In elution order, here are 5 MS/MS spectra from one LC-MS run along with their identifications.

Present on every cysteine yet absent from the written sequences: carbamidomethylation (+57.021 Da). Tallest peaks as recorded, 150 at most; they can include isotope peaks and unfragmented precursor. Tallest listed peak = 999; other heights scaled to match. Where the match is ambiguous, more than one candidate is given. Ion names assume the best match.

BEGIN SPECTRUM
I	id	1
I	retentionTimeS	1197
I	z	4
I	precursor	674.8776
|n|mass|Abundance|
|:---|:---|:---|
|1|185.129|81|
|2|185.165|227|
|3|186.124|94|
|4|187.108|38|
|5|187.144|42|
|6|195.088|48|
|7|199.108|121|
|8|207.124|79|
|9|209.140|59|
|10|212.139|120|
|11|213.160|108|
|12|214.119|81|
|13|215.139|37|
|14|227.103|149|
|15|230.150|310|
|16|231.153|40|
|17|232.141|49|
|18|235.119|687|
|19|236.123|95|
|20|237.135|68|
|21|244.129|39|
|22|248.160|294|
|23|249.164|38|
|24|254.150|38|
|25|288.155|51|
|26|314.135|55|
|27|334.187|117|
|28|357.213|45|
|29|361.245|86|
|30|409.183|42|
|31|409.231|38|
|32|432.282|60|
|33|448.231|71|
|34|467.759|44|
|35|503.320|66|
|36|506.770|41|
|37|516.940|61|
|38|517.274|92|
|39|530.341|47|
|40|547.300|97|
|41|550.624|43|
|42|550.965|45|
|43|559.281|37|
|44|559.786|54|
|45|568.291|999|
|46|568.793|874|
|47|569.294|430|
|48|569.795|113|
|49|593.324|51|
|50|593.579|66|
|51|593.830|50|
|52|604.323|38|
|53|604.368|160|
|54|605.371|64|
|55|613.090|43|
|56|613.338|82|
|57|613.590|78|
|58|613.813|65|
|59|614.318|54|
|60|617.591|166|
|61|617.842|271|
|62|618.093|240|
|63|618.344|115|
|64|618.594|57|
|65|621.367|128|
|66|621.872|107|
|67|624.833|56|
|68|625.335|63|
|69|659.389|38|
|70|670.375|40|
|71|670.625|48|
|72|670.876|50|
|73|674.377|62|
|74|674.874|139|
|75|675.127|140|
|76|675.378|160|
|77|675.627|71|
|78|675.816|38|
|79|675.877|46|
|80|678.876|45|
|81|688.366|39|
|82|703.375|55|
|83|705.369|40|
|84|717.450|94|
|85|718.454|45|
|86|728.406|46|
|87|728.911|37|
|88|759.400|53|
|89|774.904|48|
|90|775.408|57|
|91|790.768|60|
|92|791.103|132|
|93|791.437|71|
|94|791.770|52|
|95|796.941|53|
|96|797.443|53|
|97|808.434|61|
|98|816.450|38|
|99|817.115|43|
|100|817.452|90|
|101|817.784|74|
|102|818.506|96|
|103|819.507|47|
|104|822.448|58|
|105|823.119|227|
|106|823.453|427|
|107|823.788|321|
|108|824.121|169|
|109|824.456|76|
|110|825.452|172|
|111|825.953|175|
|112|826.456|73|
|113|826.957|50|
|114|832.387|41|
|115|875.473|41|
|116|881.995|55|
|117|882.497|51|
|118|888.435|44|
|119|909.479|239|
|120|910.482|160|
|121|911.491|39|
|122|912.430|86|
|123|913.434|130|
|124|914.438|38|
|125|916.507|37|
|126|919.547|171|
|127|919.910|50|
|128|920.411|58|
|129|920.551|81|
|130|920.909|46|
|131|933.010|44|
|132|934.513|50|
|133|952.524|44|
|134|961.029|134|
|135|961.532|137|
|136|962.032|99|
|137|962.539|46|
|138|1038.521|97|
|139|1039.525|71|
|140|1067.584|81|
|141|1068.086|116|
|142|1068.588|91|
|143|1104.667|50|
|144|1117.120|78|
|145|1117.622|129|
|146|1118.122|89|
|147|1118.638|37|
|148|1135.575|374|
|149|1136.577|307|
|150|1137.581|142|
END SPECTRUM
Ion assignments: 212.14 = b2-H2O, 230.15 = b2, 231.15 = b2 13C, 244.13 = int TAA, 248.16 = y2, 249.16 = y2 13C, 334.19 = int PHV, 357.21 = int LTAA, 361.25 = y3, 409.18 = int GHVD, 432.28 = y4, 448.23 = int PHVN, 467.76 = b9++, 503.32 = y5, 547.30 = int PHVNV, 550.62 = b16+++, 593.32 = b17+++, 604.32 = int PHVNVG, 604.37 = y6, 605.37 = y6 13C, 617.59 = y24++++, 617.84 = y24++++ 13C, 618.09 = y24++++ 13C2, 618.34 = y24++++ 13C3, 621.37 = y12++, 621.87 = y12++ 13C, 670.38 = p-H2O++++, 670.63 = p-NH3++++, 670.88 = b13++, 674.87 = p++++, 675.13 = p++++ 13C, 675.38 = p++++ 13C2, 675.63 = p++++ 13C3, 678.88 = y13++, 717.45 = y7, 718.45 = y7 13C, 728.41 = y14++, 728.91 = y14++ 13C, 790.77 = y23+++, 791.10 = y23+++ 13C, 791.44 = y23+++ 13C2, 791.77 = y23+++ 13C3, 796.94 = y15++, 797.44 = y15++ 13C, 817.12 = b24+++, 817.45 = b24+++ 13C, 817.78 = b24+++ 13C2, 818.51 = y8, 819.51 = y8 13C, 823.12 = y24+++, 823.45 = y24+++ 13C, 823.79 = y24+++ 13C2, 824.12 = y24+++ 13C3, 825.45 = y16++, 825.95 = y16++ 13C, 826.46 = y16++ 13C2, 826.96 = y16++ 13C3, 882.00 = y17++, 882.50 = y17++ 13C, 916.51 = b9-H2O, 919.55 = y9, 920.55 = y9 13C, 934.51 = b9, 952.52 = y19-NH3++, 961.03 = y19++, 961.53 = y19++ 13C, 962.03 = y19++ 13C2, 962.54 = y19++ 13C3, 1067.58 = y21++, 1068.09 = y21++ 13C, 1068.59 = y21++ 13C2, 1104.67 = y11, 1117.12 = y22++, 1117.62 = y22++ 13C, 1118.12 = y22++ 13C2
Top candidate: TKPHVNVGTIGHVDHGKTTLTAAITK
How sure: firm
Also possible: none in contention
Looks chimeric with: VLPESYENLKR [z=2] - 213.16 = b2, 530.34 = y4, 822.45 = y6, 909.48 = y7, 1038.52 = y8, 1135.58 = y9

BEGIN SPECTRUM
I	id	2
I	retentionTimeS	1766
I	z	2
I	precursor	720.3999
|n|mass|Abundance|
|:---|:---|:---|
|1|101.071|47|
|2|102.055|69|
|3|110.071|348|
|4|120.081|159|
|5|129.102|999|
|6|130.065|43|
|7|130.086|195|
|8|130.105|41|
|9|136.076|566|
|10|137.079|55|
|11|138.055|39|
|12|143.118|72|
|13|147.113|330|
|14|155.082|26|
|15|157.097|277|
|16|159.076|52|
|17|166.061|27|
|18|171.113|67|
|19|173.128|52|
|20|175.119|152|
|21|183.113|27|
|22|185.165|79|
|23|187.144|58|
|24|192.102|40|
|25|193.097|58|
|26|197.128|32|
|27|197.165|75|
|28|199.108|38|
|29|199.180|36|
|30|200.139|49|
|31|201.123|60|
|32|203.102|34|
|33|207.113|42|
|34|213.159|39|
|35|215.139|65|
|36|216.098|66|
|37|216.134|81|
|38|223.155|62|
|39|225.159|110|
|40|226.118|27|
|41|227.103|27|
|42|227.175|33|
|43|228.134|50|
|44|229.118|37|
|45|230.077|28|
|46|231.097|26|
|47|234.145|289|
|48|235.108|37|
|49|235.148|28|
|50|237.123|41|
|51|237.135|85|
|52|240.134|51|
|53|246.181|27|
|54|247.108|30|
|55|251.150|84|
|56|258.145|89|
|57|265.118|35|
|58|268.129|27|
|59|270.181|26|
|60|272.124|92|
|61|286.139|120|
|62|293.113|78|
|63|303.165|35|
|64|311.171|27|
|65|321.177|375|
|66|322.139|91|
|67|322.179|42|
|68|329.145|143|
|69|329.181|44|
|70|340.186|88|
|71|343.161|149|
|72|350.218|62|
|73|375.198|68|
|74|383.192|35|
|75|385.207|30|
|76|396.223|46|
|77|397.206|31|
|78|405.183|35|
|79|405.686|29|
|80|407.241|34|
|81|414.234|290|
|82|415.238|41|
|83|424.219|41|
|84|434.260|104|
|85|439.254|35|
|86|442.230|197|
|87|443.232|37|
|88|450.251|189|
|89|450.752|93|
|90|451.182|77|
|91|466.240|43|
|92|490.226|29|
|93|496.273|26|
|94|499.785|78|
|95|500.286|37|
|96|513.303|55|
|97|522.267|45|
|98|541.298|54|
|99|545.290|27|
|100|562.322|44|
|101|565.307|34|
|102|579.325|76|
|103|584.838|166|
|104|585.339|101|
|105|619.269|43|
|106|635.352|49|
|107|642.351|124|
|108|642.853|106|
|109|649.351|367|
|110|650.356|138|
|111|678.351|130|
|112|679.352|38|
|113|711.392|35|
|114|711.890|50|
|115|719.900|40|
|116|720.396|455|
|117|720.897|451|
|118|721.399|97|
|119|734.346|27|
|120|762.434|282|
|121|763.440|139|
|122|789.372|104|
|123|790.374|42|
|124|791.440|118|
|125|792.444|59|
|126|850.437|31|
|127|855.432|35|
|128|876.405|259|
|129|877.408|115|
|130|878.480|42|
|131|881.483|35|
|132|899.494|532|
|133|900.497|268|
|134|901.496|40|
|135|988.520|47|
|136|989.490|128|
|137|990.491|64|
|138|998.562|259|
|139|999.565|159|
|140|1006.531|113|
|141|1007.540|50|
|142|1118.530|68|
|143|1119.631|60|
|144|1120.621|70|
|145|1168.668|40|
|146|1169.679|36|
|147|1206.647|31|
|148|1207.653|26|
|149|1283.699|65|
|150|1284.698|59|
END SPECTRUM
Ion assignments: 101.07 = Imm-Q, 110.07 = Imm-H, 129.10 = a2, 130.09 = y1-NH3, 130.11 = a2 13C, 143.12 = int GL-CO, 147.11 = y1, 157.10 = b2, 171.11 = int GL, 173.13 = int IS-CO, 183.11 = int IS-H2O, 185.17 = int LV-CO, 201.12 = int IS, 213.16 = int LV, 216.10 = int SQ, 216.13 = y2-H2O, 223.16 = int HI-CO, 234.15 = y2, 235.15 = y2 13C, 237.14 = int VH, 251.15 = int HI, 270.18 = int GLV, 272.12 = b3, 286.14 = int DGL, 303.17 = y3-H2O, 311.17 = int ISQ-H2O, 321.18 = y3, 322.18 = y3 13C, 329.15 = b4, 329.18 = int ISQ, 350.22 = int LVH, 385.21 = int VDGL, 396.22 = b8++, 407.24 = int GLVH, 414.23 = a5, 415.24 = a5 13C, 424.22 = b5-H2O, 434.26 = y4, 442.23 = b5, 443.23 = b5 13C, 450.25 = y8++, 450.75 = y8++ 13C, 466.24 = int HISQ, 499.79 = y9++, 500.29 = y9++ 13C, 513.30 = a6, 541.30 = b6, 545.29 = y5-NH3, 562.32 = y5, 584.84 = y11++, 585.34 = y11++ 13C, 642.35 = y12++, 642.85 = y12++ 13C, 649.35 = y6, 650.36 = y6 13C, 678.35 = b7, 679.35 = b7 13C, 711.39 = p-H2O++, 711.89 = p-NH3++, 720.40 = p++, 720.90 = p++ 13C, 721.40 = p++ 13C2, 762.43 = y7, 763.44 = y7 13C, 791.44 = b8, 792.44 = b8 13C, 878.48 = b9, 881.48 = y8-H2O, 899.49 = y8, 900.50 = y8 13C, 901.50 = y8 13C2, 988.52 = b10-H2O, 998.56 = y9, 999.57 = y9 13C, 1006.53 = b10, 1007.54 = b10 13C, 1168.67 = y11, 1169.68 = y11 13C, 1206.65 = b12, 1207.65 = b12 13C, 1283.70 = y12, 1284.70 = y12 13C
Top candidate: GVDGLVHISQISSK
How sure: firm
Also possible: none in contention
Looks chimeric with: TGYEISGIEDAER [z=2] - 159.08 = b2, 175.12 = y1, 322.14 = b3, 375.20 = y3, 451.18 = b4, 490.23 = y4, 619.27 = y5, 789.37 = y7, 876.41 = y8, 989.49 = y9, 1118.53 = y10

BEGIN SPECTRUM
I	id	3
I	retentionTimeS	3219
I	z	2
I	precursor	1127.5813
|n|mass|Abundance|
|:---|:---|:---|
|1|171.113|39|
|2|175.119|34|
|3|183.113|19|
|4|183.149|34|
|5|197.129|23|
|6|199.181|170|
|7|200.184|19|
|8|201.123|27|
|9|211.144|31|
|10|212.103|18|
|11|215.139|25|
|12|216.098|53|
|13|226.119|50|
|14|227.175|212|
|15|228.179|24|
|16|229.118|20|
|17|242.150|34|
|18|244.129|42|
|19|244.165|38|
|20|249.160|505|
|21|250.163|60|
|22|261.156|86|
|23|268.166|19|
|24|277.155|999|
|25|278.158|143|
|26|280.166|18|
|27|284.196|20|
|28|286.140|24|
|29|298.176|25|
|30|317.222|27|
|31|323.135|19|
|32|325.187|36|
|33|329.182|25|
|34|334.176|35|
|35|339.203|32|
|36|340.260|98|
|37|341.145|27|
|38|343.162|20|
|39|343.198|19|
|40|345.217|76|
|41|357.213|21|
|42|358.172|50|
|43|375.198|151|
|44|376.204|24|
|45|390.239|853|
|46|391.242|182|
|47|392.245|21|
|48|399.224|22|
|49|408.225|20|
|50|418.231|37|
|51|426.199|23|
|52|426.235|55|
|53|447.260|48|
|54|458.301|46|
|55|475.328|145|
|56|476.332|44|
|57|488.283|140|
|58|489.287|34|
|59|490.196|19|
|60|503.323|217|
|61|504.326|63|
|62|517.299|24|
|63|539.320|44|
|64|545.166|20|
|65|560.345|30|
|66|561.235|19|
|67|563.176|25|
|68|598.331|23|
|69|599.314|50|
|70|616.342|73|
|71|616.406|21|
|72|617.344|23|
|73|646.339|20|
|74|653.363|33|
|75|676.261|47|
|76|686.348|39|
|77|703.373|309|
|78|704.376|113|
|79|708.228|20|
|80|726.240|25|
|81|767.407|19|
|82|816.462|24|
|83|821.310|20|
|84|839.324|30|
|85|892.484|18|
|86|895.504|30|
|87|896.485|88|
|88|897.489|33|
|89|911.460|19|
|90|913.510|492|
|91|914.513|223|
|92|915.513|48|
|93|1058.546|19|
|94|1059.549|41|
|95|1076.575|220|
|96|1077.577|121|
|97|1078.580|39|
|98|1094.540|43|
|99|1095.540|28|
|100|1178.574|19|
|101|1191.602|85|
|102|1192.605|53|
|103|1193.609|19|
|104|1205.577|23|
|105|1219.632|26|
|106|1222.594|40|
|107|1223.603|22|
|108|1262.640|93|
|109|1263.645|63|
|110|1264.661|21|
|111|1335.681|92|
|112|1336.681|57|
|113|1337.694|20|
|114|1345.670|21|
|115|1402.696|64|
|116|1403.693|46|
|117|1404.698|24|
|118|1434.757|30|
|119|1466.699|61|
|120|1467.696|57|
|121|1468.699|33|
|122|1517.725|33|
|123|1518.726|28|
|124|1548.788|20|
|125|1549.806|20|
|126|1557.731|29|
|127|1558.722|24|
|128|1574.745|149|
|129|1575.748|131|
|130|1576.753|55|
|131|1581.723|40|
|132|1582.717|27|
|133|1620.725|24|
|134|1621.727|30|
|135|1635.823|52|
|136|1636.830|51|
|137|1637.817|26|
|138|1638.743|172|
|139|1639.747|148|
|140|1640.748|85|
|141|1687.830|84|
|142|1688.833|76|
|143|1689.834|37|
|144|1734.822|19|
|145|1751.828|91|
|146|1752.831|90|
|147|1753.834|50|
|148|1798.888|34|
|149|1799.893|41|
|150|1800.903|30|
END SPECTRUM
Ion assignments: 171.11 = int LG, 183.11 = int IS-H2O, 183.15 = int PI-CO, 199.18 = int IL-CO, 200.18 = int IL-CO 13C, 201.12 = int IS, 211.14 = int PI, 216.10 = int SQ, 227.18 = int IL, 228.18 = int IL 13C, 242.15 = int QL, 244.13 = y2-NH3, 249.16 = a2, 250.16 = a2 13C, 261.16 = y2, 277.16 = b2, 278.16 = b2 13C, 280.17 = int PIS-H2O, 284.20 = int ILG, 286.14 = int LGD, 298.18 = int PIS, 329.18 = int ISQ, 340.26 = int ILI, 343.16 = int LGDG, 358.17 = y3-NH3, 375.20 = y3, 376.20 = y3 13C, 390.24 = b3, 391.24 = b3 13C, 392.25 = b3 13C2, 399.22 = int ILGD, 426.24 = int PISQ, 475.33 = a4, 476.33 = a4 13C, 488.28 = y4, 489.29 = y4 13C, 503.32 = b4, 504.33 = b4 13C, 539.32 = int PISQL, 599.31 = y5-NH3, 616.34 = y5, 616.41 = b5, 617.34 = y5 13C, 653.36 = int PISQLN, 686.35 = y6-NH3, 703.37 = y6, 704.38 = y6 13C, 816.46 = y7, 895.50 = y8-H2O, 896.49 = y8-NH3, 897.49 = y8-NH3 13C, 913.51 = y8, 914.51 = y8 13C, 915.51 = y8 13C2, 1059.55 = y9-NH3, 1076.58 = y9, 1077.58 = y9 13C, 1078.58 = y9 13C2, 1178.57 = b11, 1191.60 = y10, 1192.61 = y10 13C, 1193.61 = y10 13C2, 1262.64 = y11, 1263.65 = y11 13C, 1345.67 = y12-CH4SO, 1402.70 = y13-CH4SO, 1403.69 = y13-CH4SO 13C, 1404.70 = y13-CH4SO 13C2, 1466.70 = y13, 1467.70 = y13 13C, 1468.70 = y13 13C2, 1517.73 = y14-CH4SO, 1518.73 = y14-CH4SO 13C, 1574.75 = y15-CH4SO, 1575.75 = y15-CH4SO 13C, 1576.75 = y15-CH4SO 13C2, 1581.72 = y14, 1582.72 = y14 13C, 1620.73 = y15-H2O, 1621.73 = y15-NH3, 1638.74 = y15, 1639.75 = y15 13C, 1640.75 = y15 13C2, 1687.83 = y16-CH4SO, 1688.83 = y16-CH4SO 13C, 1689.83 = y16-CH4SO 13C2, 1751.83 = y16, 1752.83 = y16 13C, 1753.83 = y16 13C2, 1800.90 = y17-CH4SO
Top candidate: YILILGDGM[Oxidation]ADYPISQLNNK
How sure: firm
Also possible: none in contention

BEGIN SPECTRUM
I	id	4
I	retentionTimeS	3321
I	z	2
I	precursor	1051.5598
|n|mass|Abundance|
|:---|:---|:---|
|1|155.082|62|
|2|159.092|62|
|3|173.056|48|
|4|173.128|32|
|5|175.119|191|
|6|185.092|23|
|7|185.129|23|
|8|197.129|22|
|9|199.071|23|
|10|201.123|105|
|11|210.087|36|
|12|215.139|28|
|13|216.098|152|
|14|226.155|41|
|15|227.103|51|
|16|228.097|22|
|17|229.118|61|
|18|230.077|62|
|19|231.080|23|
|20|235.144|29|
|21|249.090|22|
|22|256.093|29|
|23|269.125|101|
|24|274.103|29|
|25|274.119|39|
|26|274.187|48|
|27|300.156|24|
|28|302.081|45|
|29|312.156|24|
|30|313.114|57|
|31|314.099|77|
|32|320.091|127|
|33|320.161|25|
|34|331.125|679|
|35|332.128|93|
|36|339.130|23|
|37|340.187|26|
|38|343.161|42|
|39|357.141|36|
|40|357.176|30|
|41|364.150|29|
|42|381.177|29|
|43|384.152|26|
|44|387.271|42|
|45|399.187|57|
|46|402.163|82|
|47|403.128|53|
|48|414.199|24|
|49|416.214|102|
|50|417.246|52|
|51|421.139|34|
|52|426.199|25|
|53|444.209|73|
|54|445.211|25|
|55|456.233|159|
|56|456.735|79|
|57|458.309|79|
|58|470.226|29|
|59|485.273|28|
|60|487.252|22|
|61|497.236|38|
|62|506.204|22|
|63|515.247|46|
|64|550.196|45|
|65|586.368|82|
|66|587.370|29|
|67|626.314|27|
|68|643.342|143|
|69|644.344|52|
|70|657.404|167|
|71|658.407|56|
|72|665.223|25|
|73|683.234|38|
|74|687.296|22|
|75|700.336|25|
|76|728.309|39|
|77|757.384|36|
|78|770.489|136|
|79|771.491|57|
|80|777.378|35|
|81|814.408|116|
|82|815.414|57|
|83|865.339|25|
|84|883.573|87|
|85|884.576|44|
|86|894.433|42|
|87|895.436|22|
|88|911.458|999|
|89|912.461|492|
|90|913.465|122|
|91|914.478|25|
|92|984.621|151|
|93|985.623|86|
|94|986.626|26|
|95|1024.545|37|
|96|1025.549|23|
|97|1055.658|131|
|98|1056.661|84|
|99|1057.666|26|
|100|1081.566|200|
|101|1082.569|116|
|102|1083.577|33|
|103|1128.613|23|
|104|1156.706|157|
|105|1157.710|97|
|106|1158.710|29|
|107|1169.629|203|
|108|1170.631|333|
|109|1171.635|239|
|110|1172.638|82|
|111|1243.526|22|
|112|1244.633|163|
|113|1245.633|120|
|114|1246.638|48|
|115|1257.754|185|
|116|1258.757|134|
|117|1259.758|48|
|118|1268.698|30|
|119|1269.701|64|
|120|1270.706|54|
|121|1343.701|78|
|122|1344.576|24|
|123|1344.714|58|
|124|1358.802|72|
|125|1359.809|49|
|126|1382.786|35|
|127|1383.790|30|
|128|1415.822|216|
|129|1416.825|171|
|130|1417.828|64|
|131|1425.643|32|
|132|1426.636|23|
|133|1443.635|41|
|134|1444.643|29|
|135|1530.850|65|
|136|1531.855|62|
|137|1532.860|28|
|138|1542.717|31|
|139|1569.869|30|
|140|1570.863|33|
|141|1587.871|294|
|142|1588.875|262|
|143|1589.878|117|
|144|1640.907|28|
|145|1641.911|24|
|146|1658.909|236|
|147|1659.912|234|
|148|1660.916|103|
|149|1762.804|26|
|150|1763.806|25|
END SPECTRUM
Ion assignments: 173.06 = int GD, 175.12 = y1, 185.13 = int IA, 197.13 = int TL-H2O, 199.07 = b2-NH3, 201.12 = int DI-CO, 215.14 = int TL, 216.10 = b2, 229.12 = int DI, 230.08 = int ND, 231.08 = int ND 13C, 256.09 = int DGT-H2O, 274.10 = int DGT, 274.19 = y2, 300.16 = int DIA, 313.11 = b3-H2O, 314.10 = b3-NH3, 331.13 = b3, 332.13 = b3 13C, 343.16 = int NDI, 357.18 = int DIAG, 387.27 = y3, 414.20 = int NDIA, 416.21 = a4, 426.20 = b4-H2O, 444.21 = b4, 445.21 = b4 13C, 458.31 = y4, 487.25 = a5, 497.24 = b5-H2O, 515.25 = b5, 586.37 = y5, 587.37 = y5 13C, 657.40 = y6, 658.41 = y6 13C, 687.30 = b7, 770.49 = y7, 771.49 = y7 13C, 883.57 = y8, 884.58 = y8 13C, 984.62 = y9, 985.62 = y9 13C, 986.63 = y9 13C2, 1055.66 = y10, 1056.66 = y10 13C, 1057.67 = y10 13C2, 1156.71 = y11, 1157.71 = y11 13C, 1158.71 = y11 13C2, 1257.75 = y12, 1258.76 = y12 13C, 1259.76 = y12 13C2, 1358.80 = y13, 1359.81 = y13 13C, 1415.82 = y14, 1416.83 = y14 13C, 1417.83 = y14 13C2, 1530.85 = y15, 1531.86 = y15 13C, 1532.86 = y15 13C2, 1569.87 = y16-H2O, 1570.86 = y16-H2O 13C, 1587.87 = y16, 1588.88 = y16 13C, 1589.88 = y16 13C2, 1640.91 = y17-H2O, 1641.91 = y17-H2O 13C, 1658.91 = y17, 1659.91 = y17 13C, 1660.92 = y17 13C2
Top candidate: TNDIAGDGTTTATLLAQAIVR
How sure: firm
Also possible: none in contention

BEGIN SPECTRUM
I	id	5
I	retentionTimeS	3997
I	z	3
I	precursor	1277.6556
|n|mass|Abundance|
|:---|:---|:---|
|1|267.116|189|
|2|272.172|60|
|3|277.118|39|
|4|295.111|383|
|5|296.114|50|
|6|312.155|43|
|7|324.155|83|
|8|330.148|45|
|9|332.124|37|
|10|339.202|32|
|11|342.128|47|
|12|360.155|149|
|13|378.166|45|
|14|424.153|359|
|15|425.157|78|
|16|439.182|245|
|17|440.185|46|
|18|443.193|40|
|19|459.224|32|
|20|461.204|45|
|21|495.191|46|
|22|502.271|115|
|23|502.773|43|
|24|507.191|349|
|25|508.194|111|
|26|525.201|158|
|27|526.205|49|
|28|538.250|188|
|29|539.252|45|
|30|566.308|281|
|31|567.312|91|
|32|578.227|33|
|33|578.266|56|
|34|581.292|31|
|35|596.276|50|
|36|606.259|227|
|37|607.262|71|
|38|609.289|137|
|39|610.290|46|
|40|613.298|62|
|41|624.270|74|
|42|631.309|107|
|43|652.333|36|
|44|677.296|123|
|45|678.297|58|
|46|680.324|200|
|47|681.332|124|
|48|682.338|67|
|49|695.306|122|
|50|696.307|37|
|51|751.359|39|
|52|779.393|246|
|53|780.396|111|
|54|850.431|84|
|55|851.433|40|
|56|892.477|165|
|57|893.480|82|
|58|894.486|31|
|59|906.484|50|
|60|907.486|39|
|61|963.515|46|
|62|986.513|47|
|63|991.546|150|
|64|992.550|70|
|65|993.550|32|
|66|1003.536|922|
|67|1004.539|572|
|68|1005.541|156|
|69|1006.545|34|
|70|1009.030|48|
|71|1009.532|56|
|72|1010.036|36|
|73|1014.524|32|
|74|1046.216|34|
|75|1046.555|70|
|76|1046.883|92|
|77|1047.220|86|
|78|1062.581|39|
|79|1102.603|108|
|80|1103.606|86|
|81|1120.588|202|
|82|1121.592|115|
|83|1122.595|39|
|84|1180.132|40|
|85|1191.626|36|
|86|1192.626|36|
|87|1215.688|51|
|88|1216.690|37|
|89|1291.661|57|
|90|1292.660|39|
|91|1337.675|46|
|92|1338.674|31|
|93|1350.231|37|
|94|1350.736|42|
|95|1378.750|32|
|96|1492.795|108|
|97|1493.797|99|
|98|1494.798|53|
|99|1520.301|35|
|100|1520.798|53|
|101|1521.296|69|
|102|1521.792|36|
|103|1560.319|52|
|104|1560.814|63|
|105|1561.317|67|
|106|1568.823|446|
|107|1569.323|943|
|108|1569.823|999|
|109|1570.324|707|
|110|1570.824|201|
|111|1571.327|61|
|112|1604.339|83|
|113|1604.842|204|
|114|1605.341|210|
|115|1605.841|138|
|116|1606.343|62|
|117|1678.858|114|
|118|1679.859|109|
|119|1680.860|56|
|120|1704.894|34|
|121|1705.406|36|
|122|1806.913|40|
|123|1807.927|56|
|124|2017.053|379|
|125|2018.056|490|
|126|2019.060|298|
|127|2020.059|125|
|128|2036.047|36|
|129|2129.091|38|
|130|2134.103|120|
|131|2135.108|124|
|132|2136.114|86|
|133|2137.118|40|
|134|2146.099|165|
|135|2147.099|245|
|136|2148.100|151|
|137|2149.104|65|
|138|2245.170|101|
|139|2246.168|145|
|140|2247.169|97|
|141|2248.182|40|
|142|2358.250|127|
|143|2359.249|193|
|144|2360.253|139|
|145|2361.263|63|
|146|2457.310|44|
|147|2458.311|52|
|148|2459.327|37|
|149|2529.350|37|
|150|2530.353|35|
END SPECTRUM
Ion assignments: 267.12 = a2, 272.17 = y2, 277.12 = int FE, 295.11 = b2, 296.11 = b2 13C, 324.16 = int PPE, 339.20 = int PIQ, 342.13 = int PED, 360.16 = b3-CH4SO, 378.17 = int FET, 424.15 = b3, 425.16 = b3 13C, 439.18 = int PPED, 440.19 = int PPED 13C, 461.20 = b4-CH4SO, 502.27 = y8++, 502.77 = y8++ 13C, 507.19 = b4-H2O, 508.19 = b4-H2O 13C, 525.20 = b4, 526.21 = b4 13C, 538.25 = int PPEDV, 539.25 = int PPEDV 13C, 566.31 = y4, 567.31 = y4 13C, 596.28 = a5, 606.26 = b5-H2O, 607.26 = b5-H2O 13C, 609.29 = int PPEDVA, 610.29 = int PPEDVA 13C, 624.27 = b5, 631.31 = b6-CH4SO, 677.30 = b6-H2O, 678.30 = b6-H2O 13C, 695.31 = b6, 696.31 = b6 13C, 906.48 = y7, 907.49 = y7 13C, 986.51 = y8-NH3, 1003.54 = y8, 1004.54 = y8 13C, 1005.54 = y8 13C2, 1006.55 = y8 13C3, 1009.03 = y18++, 1009.53 = y18++ 13C, 1010.04 = y18++ 13C2, 1102.60 = y9, 1103.61 = y9 13C, 1215.69 = y10, 1216.69 = y10 13C, 1378.75 = y11, 1492.80 = y13, 1493.80 = y13 13C, 1494.80 = y13 13C2, 1520.30 = y28++, 1520.80 = y28++ 13C, 1521.30 = y28++ 13C2, 1521.79 = y28++ 13C3, 1560.32 = y29-NH3++, 1560.81 = y29-NH3++ 13C, 1561.32 = y29-NH3++ 13C2, 1568.82 = y29++, 1569.32 = y29++ 13C, 1569.82 = y29++ 13C2, 1570.32 = y29++ 13C3, 1604.34 = y30++, 1604.84 = y30++ 13C, 1605.34 = y30++ 13C2, 1605.84 = y30++ 13C3, 1678.86 = y15, 1679.86 = y15 13C, 1680.86 = y15 13C2, 1806.91 = y16, 1807.93 = y16 13C, 2017.05 = y18, 2018.06 = y18 13C, 2019.06 = y18 13C2, 2020.06 = y18 13C3, 2146.10 = y19, 2147.10 = y19 13C, 2148.10 = y19 13C2, 2149.10 = y19 13C3, 2245.17 = y20, 2246.17 = y20 13C, 2247.17 = y20 13C2, 2248.18 = y20 13C3, 2358.25 = y21, 2359.25 = y21 13C, 2360.25 = y21 13C2, 2361.26 = y21 13C3, 2457.31 = y22, 2458.31 = y22 13C, 2459.33 = y22 13C2
Top candidate: M[Oxidation]FETVAPPEDVAAVLVEPIQGEGGYIVPPKDFFPR
How sure: firm
Also possible: none in contention

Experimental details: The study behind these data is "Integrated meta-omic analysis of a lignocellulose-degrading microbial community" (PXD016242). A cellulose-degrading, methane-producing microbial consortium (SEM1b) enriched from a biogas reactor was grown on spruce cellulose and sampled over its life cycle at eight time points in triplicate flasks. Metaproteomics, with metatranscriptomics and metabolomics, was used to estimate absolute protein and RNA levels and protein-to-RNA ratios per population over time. Sample details: organism: SEM1b microbial consortium (Ruminiclostridium thermocellum, Coprothermobacter proteolyticus, Methanothermobacter thermautotrophicus and others); material: cells from culture; medium: spruce cellulose medium; time: 23 h. Proteolysis: trypsin. Precursors were fragmented using HCD; instrument: Q Exactive.